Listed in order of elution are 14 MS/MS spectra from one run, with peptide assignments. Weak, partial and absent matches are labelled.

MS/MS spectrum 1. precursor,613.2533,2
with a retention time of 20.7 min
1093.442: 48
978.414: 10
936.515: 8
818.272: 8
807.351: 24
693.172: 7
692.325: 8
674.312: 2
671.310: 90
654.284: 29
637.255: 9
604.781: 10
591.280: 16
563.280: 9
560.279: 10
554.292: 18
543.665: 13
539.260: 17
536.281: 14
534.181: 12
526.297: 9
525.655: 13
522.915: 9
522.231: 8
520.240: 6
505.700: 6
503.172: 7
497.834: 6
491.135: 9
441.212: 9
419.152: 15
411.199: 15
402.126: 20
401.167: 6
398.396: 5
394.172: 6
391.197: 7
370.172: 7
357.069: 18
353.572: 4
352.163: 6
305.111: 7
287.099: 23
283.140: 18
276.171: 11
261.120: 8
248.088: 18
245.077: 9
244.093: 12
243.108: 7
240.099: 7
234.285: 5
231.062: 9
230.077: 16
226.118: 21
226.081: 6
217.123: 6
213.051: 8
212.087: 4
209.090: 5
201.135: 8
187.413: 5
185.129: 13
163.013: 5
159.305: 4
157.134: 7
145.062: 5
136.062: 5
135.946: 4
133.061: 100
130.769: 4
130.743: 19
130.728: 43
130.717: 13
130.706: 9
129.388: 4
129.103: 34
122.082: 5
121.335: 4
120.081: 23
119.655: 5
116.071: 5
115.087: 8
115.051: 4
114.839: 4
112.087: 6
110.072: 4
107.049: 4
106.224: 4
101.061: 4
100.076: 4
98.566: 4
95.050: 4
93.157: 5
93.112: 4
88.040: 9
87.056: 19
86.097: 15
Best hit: FKDEATDGGGDN
Confidence: very high, 99%
Other candidates: none
Mods: none
Elemental formula: C49H72N14O23
Protein match: Chromodomain-helicase-DNA-binding protein 4 (CHD4, Q14839)
Neutral mass: 1224.492 Da
Order not fixed by the main ion series: F1-K2
Fragment annotation:
immonium N	87.056
immonium D	88.040
y(1)-H2O	115.051
immonium F	120.081
y(1)	133.061
y(2)-H2O	230.077
y(2)-NH3	231.062
y(2)	248.088
b(2)	276.171
y(3)-H2O	287.099
y(3)	305.111
b(3)	391.197
y(5)-NH3	402.126
y(5)	419.152
b(4)	520.240
y(6)	534.181
a(5)	563.280
b(5)	591.280
b(6)-H2O	674.312
b(6)	692.325
b(7)	807.351
y(9)-NH3	818.272
b(10)	978.414
b(11)	1093.442

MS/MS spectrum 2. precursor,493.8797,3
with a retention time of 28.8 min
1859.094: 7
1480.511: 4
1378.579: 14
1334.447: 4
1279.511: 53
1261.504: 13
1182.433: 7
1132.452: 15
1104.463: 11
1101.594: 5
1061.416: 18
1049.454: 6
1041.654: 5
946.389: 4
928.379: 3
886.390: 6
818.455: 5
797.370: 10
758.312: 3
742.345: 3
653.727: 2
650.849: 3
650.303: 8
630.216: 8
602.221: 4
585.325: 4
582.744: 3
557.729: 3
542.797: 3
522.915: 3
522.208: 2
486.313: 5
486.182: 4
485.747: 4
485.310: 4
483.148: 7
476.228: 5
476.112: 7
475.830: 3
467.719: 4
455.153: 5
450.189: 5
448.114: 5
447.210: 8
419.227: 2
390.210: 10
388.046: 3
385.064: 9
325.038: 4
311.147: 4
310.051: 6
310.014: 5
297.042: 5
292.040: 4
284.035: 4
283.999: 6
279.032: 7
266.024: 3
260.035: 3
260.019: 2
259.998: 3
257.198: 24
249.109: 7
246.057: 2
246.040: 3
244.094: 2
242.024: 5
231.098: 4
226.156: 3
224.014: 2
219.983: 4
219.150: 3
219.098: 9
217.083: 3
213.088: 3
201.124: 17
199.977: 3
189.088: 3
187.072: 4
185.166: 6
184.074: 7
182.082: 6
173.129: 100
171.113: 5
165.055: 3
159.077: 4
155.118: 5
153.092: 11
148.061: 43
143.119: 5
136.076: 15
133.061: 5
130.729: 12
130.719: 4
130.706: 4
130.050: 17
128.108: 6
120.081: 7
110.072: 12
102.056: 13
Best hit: TVDDDHFKSTDAE
Confidence: very high, 99%
Other candidates: none
Mods: none
Elemental formula: C61H90N16O27
Protein match: Replication protein A 32 kDa subunit (RPA2, P15927)
Neutral mass: 1478.617 Da
Order not fixed by the main ion series: S9-D11
Fragment annotation:
immonium E	102.056
immonium H	110.072
immonium F	120.081
y(1)-H2O	130.050
y(1)	148.061
DA-CO internal	159.077
a(2)	173.129
DA internal	187.072
ST internal	189.088
b(2)	201.124
TD internal	217.083
y(2)	219.098
y(8)++	467.719
DDDH internal	483.148
y(5)	522.208
y(10)++	582.744
y(6)	650.303
y(7)	797.370
y(9)	1049.454
y(11)-H2O	1261.504
y(11)	1279.511
y(12)	1378.579

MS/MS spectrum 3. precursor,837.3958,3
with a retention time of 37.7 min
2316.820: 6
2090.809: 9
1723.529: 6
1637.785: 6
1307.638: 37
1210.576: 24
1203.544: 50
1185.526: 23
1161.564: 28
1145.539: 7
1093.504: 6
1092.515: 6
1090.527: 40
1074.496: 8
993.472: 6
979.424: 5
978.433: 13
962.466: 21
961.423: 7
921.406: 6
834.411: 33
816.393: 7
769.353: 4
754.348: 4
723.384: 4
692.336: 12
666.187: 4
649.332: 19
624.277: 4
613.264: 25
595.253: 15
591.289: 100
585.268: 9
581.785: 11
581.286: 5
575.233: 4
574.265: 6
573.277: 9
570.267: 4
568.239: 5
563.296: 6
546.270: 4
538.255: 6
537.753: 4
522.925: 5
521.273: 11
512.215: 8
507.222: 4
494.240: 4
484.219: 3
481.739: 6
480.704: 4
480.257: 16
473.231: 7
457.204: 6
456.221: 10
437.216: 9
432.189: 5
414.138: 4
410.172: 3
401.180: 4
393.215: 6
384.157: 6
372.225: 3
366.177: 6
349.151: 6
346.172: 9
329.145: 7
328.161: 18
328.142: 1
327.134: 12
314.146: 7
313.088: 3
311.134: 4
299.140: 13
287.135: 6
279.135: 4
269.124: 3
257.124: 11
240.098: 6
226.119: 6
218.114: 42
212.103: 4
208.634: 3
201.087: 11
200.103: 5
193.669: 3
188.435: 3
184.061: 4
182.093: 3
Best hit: YYGQTPGPGGPQPPPTQQGQQQAQ
Confidence: high, 90%
Other candidates: none
Mods: none
Elemental formula: C109H160N32O37
Protein match: Far upstream element-binding protein 2 (KHSRP, Q92945)
Neutral mass: 2509.166 Da
Order not fixed by the main ion series: P6-G9, P11-Q12, P14-Q21, A23-Q24
Fragment annotation:
y(2)-H2O	200.103
y(2)-NH3	201.087
GPG internal	212.103
y(2)	218.114
GPGG internal	269.124
GQT internal	287.135
a(2)	299.140
QQG internal	314.146
b(2)	327.134
y(3)-H2O	328.161
y(3)-NH3	329.145
y(3)	346.172
YGQ internal	349.151
PGPGG internal	366.177
b(3)	384.157
PPPT internal	393.215
PGGPQ internal	437.216
y(4)-H2O	456.221
y(4)-NH3	457.204
a(4)	484.219
b(4)	512.215
PPPTQ internal	521.273
y(5)-NH3	585.268
b(5)-H2O	595.253
b(5)	613.264
PPPTQQ internal	649.332
b(9)	921.406
b(10)	978.433
b(12)-H2O	1185.526
b(12)	1203.544
y(11)	1210.576
y(12)	1307.638

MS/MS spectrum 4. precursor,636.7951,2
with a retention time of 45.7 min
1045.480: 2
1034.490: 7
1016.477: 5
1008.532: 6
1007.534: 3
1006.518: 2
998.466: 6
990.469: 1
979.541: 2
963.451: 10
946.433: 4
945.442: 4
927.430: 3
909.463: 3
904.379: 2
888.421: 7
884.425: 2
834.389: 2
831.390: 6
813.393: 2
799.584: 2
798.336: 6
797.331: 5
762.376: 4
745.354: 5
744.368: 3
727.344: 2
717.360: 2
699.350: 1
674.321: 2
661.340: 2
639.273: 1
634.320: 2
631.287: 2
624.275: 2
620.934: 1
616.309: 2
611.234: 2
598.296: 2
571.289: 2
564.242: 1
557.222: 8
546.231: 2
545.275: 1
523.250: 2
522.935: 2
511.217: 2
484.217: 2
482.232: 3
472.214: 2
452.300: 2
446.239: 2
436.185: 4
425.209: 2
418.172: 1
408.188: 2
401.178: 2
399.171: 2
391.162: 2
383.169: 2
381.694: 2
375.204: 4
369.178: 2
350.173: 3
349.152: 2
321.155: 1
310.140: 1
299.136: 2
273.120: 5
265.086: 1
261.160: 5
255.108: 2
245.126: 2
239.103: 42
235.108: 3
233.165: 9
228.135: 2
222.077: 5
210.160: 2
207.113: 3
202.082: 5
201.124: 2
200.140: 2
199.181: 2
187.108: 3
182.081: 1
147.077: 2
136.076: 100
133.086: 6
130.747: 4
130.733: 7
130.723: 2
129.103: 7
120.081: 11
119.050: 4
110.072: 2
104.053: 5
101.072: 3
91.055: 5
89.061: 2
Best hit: FLNSTAGASGGAYG
Confidence: high, 90%
Other candidates: none
Mods: none
Elemental formula: C55H81N15O20
Neutral mass: 1271.576 Da
Order not fixed by the main ion series: F1-L2, S4-A6, G7-A8, S9-G11, Y13-G14
Fragment annotation:
immonium F	120.081
immonium Y	136.076
LN-CO internal	200.140
NS internal	202.082
AY-CO internal	207.113
LN internal	228.135
a(2)	233.165
AY internal	235.108
y(2)	239.103
b(2)	261.160
GASG internal	273.120
y(3)	310.140
y(4)-H2O	349.152
b(3)	375.204
y(6)	511.217
b(5)-H2O	545.275
y(7)-H2O	564.242
b(6)-H2O	616.309
b(6)	634.320
y(8)	639.273
b(7)-NH3	674.321
b(8)-H2O	744.368
b(8)-NH3	745.354
b(8)	762.376
b(10)-H2O	888.421
b(11)-H2O	945.442
b(11)-NH3	946.433
b(11)	963.451
b(12)-H2O	1016.477
b(12)	1034.490

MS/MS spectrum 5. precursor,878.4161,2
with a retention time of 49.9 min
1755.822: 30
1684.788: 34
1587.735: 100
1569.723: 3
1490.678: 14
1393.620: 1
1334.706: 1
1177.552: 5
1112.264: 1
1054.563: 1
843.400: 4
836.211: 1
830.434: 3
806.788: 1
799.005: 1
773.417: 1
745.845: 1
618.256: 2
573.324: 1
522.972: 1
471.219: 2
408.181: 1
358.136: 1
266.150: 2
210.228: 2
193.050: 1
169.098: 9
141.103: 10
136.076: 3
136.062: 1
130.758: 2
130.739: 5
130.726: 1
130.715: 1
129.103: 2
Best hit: APPPSESMEGPSLVRDS
Confidence: high, 90%
Other candidates: none
Mods: none
Elemental formula: C73H118N20O28S
Protein match: Activator of basal transcription 1 (ABT1, Q9ULW3)
Neutral mass: 1754.818 Da
Order not fixed by the main ion series: S5-E6, S7-E9, P11-S17
Fragment annotation:
a(2)	141.103
b(2)	169.098
b(3)	266.150
y(14)++	745.845
y(7)	773.417
y(8)	830.434
y(11)	1177.552
y(13)	1393.620
y(14)	1490.678
y(15)-H2O	1569.723
y(15)	1587.735
y(16)	1684.788
prec	1755.822

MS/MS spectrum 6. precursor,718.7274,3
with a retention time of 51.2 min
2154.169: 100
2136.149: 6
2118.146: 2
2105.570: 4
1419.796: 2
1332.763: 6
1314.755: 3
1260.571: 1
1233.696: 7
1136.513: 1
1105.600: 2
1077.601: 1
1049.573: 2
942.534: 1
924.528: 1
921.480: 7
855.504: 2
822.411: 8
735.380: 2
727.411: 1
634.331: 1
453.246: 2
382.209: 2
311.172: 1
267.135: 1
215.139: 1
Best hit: [+42.0106]-SIRVTQKSYKVSTSGPRAF
Confidence: high, 90%
Other candidates: none
Mods: acetylation on the N-terminus
Elemental formula: C95H156N28O29
Protein match: Keratin, type II cytoskeletal 8 (KRT8, P05787)
Neutral mass: 2153.160 Da
Order not fixed by the main ion series: S1-Q6, S14-F19
Fragment annotation:
a(2)	215.139
b(3)-NH3	382.209
y(6)	634.331
b(6)	727.411
y(7)	735.380
y(8)	822.411
b(7)	855.504
y(9)	921.480
b(8)-H2O	924.528
b(8)	942.534
y(10)	1049.573
a(9)	1077.601
b(9)	1105.600
b(10)	1233.696
b(11)-H2O	1314.755
b(11)	1332.763
b(12)	1419.796
prec	2154.169

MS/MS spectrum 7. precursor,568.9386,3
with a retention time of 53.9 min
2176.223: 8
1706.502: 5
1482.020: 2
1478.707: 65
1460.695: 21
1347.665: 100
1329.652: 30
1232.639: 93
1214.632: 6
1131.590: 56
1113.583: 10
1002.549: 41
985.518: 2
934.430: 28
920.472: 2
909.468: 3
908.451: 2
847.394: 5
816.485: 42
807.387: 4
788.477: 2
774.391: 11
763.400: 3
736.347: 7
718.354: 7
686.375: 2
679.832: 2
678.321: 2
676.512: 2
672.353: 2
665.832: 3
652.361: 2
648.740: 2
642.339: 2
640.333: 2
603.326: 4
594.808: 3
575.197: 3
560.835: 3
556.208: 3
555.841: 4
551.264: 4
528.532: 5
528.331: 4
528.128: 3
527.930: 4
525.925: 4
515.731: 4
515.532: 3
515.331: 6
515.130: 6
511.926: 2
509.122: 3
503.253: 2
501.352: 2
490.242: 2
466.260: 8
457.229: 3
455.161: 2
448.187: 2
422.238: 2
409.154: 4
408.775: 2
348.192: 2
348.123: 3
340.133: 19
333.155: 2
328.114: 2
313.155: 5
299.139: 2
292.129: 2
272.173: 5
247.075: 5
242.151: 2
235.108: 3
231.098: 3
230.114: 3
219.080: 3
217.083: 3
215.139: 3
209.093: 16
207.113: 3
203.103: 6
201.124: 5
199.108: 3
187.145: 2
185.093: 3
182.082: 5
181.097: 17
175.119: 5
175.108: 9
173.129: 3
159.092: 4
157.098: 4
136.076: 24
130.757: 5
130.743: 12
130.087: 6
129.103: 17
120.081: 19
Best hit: EPMDTEADLQFRPR
Confidence: very high, 99%
Other candidates: none
Mods: none
Elemental formula: C72H113N21O25S
Protein match: 26S proteasome non-ATPase regulatory subunit 3 (PSMD3, O43242)
Neutral mass: 1703.794 Da
Order not fixed by the main ion series: L9-R12
Fragment annotation:
immonium F	120.081
y(1)	175.119
a(2)	199.108
TE-CO internal	203.103
b(2)-H2O	209.093
DT internal	217.083
MD-CO internal	219.080
TE internal	231.098
LQ internal	242.151
MD internal	247.075
y(2)	272.173
b(3)-H2O	340.133
MDT internal	348.123
b(4)-H2O	455.161
y(7)++	466.260
y(13)+++	525.925
b(5)-H2O	556.208
y(5)-NH3	686.375
y(6)	816.485
y(8)-NH3	985.518
y(8)	1002.549
y(9)-H2O	1113.583
y(9)	1131.590
y(10)-H2O	1214.632
y(10)	1232.639
y(11)-H2O	1329.652
y(11)	1347.665
y(12)-H2O	1460.695
y(12)	1478.707

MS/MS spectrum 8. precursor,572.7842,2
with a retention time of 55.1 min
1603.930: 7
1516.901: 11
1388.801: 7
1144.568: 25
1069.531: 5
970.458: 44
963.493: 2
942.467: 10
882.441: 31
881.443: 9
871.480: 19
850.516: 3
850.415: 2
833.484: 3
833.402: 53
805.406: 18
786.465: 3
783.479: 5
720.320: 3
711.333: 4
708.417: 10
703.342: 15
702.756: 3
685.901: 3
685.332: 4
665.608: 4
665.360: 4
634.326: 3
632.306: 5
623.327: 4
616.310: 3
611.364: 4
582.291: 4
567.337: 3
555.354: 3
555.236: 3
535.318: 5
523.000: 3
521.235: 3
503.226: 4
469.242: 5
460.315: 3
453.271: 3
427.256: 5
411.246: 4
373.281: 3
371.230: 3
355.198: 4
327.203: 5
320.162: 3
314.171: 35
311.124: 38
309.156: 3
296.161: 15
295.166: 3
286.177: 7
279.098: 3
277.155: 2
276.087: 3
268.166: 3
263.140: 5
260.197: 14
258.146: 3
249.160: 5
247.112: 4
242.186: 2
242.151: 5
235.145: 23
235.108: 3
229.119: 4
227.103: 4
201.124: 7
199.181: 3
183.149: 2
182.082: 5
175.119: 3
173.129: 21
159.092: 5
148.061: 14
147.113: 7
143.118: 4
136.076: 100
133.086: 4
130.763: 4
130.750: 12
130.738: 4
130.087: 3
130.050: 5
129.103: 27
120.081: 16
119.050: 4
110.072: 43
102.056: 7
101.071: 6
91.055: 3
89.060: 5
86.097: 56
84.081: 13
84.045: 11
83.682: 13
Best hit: GPMRNFFLY
Confidence: low, 60%
Other candidates: none
Neutral mass: 1143.554 Da
Fragment annotation:
immonium L/I	86.097
immonium F	120.081
immonium Y	136.076
y(1)	182.082
y(2)-H2O	277.155
y(2)	295.166
b(6)-H2O	685.332
b(6)	703.342
b(7)	850.415
b(8)	963.493
prec	1144.568

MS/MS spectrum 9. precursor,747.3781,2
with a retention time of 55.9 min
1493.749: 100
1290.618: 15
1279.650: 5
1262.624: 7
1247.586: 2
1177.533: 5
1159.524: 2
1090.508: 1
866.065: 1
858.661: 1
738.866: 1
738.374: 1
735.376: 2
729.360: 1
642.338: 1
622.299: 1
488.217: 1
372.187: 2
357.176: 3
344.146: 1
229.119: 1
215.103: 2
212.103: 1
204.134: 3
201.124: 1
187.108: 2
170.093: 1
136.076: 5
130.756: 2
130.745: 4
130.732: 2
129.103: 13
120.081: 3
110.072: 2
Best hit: VDEIMRAGMSSLKG
Confidence: high, 90%
Other candidates: none
Mods: none
Elemental formula: C61H108N18O21S2
Protein match: T-complex protein 1 subunit zeta (CCT6A, P40227)
Neutral mass: 1492.742 Da
Order not fixed by the main ion series: V1-D2, I4-S10, K13-G14
Fragment annotation:
a(2)	187.108
y(2)	204.134
b(2)	215.103
b(3)	344.146
prec-H2O++	738.374
prec-NH3++	738.866
b(10)	1090.508
b(11)-H2O	1159.524
b(11)	1177.533
y(12)-NH3	1262.624
y(12)	1279.650
b(12)	1290.618
prec	1493.749

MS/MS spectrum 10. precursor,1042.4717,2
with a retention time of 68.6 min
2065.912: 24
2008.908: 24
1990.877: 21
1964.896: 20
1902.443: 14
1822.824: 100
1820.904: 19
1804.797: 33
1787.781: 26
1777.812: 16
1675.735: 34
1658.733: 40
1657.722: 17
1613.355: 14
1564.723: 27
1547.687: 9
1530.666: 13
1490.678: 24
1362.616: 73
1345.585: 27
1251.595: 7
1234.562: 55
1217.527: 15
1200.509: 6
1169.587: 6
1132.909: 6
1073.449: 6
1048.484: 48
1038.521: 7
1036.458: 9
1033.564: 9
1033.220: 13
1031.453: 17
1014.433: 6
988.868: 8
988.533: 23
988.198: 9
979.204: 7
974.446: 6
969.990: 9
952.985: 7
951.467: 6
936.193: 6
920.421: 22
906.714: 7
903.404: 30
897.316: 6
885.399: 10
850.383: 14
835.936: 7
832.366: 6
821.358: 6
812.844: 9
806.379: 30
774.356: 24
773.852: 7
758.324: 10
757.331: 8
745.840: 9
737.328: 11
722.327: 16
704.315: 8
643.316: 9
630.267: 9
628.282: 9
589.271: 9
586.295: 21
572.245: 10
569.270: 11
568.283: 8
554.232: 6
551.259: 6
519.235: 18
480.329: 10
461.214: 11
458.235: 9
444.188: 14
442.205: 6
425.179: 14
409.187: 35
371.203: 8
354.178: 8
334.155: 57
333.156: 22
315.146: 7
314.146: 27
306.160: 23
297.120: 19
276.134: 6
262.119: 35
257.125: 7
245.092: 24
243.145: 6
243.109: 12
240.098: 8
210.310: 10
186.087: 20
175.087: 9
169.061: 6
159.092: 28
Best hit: KNQSQGYNQWQQGQFWG
Confidence: very high, 99%
Other candidates: none
Mods: none
Elemental formula: C93H126N28O28
Protein match: Heterogeneous nuclear ribonucleoprotein U (HNRNPU, Q00839)
Neutral mass: 2082.929 Da
Order not fixed by the main ion series: K1-N2
Fragment annotation:
immonium W	159.092
QG internal	186.087
NQ internal	243.109
b(2)	243.145
QQ internal	257.125
y(2)	262.119
QF internal	276.134
FW-CO internal	306.160
QQG internal	314.146
QW internal	315.146
GQF internal	333.156
FW internal	334.155
b(3)-NH3	354.178
b(3)	371.203
y(3)	409.187
QQGQ internal	442.205
b(4)	458.235
QGQF internal	461.214
y(4)-H2O	519.235
b(5)-H2O	568.283
b(5)-NH3	569.270
b(5)	586.295
b(6)	643.316
y(6)	722.327
b(12)-NH3++	737.328
b(12)++	745.840
b(13)++	774.356
b(7)	806.379
y(7)	850.383
b(8)-NH3	903.404
b(8)	920.421
b(9)-NH3	1031.453
y(8)	1036.458
b(9)	1048.484
b(10)-NH3	1217.527
b(10)	1234.562
b(11)-NH3	1345.585
b(11)	1362.616
b(12)	1490.678
b(13)-NH3	1530.666
b(13)	1547.687
b(14)-NH3	1658.733
b(15)-H2O	1804.797
b(15)	1822.824
b(16)-H2O	1990.877
b(16)	2008.908

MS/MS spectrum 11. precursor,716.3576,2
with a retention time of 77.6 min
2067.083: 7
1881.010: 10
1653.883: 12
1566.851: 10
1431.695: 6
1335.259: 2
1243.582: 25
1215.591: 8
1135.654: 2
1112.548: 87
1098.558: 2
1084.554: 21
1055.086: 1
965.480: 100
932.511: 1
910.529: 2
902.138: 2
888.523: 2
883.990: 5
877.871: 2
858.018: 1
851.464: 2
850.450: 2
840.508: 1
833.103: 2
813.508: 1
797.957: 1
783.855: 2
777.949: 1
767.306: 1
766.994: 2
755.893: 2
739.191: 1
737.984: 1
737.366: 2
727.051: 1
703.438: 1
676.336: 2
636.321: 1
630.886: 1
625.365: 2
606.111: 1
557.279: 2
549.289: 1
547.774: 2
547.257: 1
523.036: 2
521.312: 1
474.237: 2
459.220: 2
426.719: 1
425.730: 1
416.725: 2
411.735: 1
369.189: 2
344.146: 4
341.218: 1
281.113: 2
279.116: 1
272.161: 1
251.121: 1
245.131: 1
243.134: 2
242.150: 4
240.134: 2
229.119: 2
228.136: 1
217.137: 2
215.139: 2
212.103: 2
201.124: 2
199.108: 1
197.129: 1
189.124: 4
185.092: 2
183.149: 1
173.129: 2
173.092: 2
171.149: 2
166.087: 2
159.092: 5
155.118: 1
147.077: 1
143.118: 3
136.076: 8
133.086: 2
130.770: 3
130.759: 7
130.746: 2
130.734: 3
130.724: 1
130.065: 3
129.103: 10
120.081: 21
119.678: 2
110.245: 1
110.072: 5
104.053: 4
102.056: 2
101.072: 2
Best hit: [+42.0106]-AAARHSTLDFMLG
Confidence: very high, 99%
Other candidates: none
Mods: acetylation on the N-terminus
Elemental formula: C62H98N18O19S
Protein match: Spermine synthase (SMS, P52788)
Neutral mass: 1430.701 Da
Order not fixed by the main ion series: A1-A2, A3-H5, L12-G13
Fragment annotation:
immonium M	104.053
immonium H	110.072
immonium F	120.081
b(2)	185.092
y(2)	189.124
TL-H2O internal	197.129
LD-CO internal	201.124
TL internal	215.139
ML-CO internal	217.137
a(3)	228.136
LD internal	229.119
ML internal	245.131
FM-CO internal	251.121
FM internal	279.116
b(7)++	369.189
b(8)-H2O++	416.725
b(8)++	425.730
b(9)-H2O++	474.237
b(10)-H2O++	547.774
b(5)	549.289
b(6)	636.321
b(7)	737.366
b(8)	850.450
b(9)	965.480
a(10)	1084.554
b(10)	1112.548
a(11)	1215.591
b(11)	1243.582
prec	1431.695

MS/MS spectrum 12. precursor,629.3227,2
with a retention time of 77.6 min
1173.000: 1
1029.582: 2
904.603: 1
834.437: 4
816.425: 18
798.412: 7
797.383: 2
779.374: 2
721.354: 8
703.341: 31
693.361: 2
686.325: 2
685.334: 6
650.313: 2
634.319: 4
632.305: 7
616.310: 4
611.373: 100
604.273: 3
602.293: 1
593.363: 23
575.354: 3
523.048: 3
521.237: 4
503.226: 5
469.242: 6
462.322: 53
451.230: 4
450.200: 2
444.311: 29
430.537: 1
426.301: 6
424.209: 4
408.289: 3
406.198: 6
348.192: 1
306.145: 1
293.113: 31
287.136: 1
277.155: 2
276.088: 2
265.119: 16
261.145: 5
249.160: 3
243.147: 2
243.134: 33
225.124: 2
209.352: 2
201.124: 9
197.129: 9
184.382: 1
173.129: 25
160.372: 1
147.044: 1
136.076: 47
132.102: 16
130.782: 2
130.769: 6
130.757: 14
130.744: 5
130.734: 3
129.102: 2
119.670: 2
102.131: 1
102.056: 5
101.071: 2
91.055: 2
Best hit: TVGGTAYAIYEL
Confidence: very high, 99%
Other candidates: none
Mods: none
Elemental formula: C58H88N12O19
Protein match: Cytochrome c oxidase subunit 7A2, mitochondrial (COX7A2, P14406)
Neutral mass: 1256.631 Da
Order not fixed by the main ion series: T1-V2, G3-Y7
Fragment annotation:
immonium E	102.056
y(1)	132.102
immonium Y	136.076
a(2)	173.129
b(2)	201.124
y(2)-H2O	243.134
y(2)	261.145
GGTA internal	287.136
AYA internal	306.145
YAI internal	348.192
y(3)-H2O	406.198
y(3)	424.209
b(6)-H2O	469.242
b(7)-H2O	632.305
b(7)	650.313
a(8)	693.361
b(8)-H2O	703.341
b(8)	721.354
b(9)-H2O	816.425
b(9)	834.437

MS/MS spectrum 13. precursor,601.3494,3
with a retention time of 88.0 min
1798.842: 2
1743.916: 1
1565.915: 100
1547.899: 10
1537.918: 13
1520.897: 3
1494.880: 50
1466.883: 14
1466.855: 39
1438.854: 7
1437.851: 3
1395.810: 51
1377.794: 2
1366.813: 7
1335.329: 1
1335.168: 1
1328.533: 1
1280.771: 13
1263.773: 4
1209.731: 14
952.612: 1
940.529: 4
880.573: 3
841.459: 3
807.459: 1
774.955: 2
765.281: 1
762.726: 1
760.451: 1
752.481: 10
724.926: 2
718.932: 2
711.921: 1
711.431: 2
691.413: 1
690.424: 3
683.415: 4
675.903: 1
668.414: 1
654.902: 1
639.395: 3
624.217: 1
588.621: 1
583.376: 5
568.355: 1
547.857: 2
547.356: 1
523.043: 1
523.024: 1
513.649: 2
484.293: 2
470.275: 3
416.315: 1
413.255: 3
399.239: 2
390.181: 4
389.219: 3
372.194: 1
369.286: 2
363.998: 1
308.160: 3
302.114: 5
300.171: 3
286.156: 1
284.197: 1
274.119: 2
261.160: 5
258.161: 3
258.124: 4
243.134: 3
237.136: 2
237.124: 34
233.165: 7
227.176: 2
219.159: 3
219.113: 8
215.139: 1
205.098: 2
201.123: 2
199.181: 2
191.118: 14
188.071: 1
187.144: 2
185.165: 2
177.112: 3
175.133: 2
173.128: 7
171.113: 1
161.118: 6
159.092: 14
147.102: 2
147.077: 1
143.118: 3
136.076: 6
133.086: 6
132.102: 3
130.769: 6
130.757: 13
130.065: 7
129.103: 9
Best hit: [+42.0106]-AGRKLALKTIDWVAFA
Confidence: very high, 99%
Other candidates: none
Mods: acetylation on the N-terminus
Elemental formula: C85H136N22O21
Protein match: ATP synthase peripheral stalk subunit d, mitochondrial (ATP5PD, O75947)
Neutral mass: 1801.026 Da
Order not fixed by the main ion series: A1-L5, T9-I10, F15-A16
Fragment annotation:
VA-CO internal	143.118
immonium W	159.092
VA internal	171.113
TI-CO internal	187.144
TI internal	215.139
y(2)-H2O	219.113
y(2)	237.124
WV-CO internal	258.161
DW-CO internal	274.119
WV internal	286.156
DW internal	302.114
y(3)	308.160
y(4)-H2O	389.219
b(10)++	547.857
b(5)	568.355
b(6)	639.395
b(7)	752.481
b(14)-NH3++	774.955
b(8)	880.573
b(11)	1209.731
b(12)-H2O	1377.794
b(12)	1395.810
a(13)	1466.883
b(13)	1494.880
a(14)	1537.918
b(14)-H2O	1547.899
b(14)	1565.915

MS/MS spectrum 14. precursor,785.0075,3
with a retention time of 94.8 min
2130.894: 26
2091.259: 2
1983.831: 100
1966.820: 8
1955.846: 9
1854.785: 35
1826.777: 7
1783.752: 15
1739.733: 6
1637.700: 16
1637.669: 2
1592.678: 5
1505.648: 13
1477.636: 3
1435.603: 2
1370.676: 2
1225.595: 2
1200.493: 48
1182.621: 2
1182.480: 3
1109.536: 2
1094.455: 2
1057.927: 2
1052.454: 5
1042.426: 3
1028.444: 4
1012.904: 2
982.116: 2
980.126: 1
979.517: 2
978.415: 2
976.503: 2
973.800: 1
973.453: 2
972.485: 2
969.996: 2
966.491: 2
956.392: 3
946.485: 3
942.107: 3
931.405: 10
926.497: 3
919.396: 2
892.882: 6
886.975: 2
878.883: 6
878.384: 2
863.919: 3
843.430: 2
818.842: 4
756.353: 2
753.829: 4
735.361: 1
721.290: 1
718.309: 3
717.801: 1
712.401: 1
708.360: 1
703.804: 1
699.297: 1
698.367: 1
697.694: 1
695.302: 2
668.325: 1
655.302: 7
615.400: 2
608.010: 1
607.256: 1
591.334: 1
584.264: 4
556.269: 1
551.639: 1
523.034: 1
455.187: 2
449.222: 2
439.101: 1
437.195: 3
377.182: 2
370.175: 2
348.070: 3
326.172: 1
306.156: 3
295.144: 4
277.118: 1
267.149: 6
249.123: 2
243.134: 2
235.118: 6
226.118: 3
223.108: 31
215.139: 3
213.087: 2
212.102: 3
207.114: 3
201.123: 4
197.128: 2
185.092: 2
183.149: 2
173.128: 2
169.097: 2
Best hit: GTSFSYTFHGDPHAMFAEFFG
Confidence: high, 90%
Other candidates: none
Mods: none
Elemental formula: C111H141N25O31S
Protein match: DnaJ homolog subfamily B member 1 (DNAJB1, P25685)
Neutral mass: 2352.001 Da
Order not fixed by the main ion series: G1-H9, G10-D11, P12-H13, F20-G21
Fragment annotation:
DP-CO internal	185.092
DP internal	213.087
y(2)	223.108
PH internal	235.118
TF internal	249.123
FF-CO internal	267.149
EF internal	277.118
FF internal	295.144
PHA internal	306.156
y(3)	370.175
PHAM internal	437.195
PHAMF internal	584.264
PHAMFA internal	655.302
b(13)++	717.801
b(15)++	818.842
y(8)	919.396
b(9)	1028.444
b(11)-H2O	1182.480
b(11)	1200.493
a(14)	1477.636
b(14)	1505.648
b(16)	1783.752
b(17)	1854.785
b(18)	1983.831
b(19)	2130.894

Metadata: Sample from Homo sapiens. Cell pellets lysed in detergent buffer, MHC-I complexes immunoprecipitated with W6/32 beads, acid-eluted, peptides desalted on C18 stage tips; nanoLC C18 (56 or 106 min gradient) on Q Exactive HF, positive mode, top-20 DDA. Sample conditions: strain: Fibro-iPSC; material: cells; treatment: untreated; extract: MHC class I immunoprecipitation (W6/32). Keep in mind that nobody digested this sample with a protease before measuring it. Data acquired on Q Exactive HF.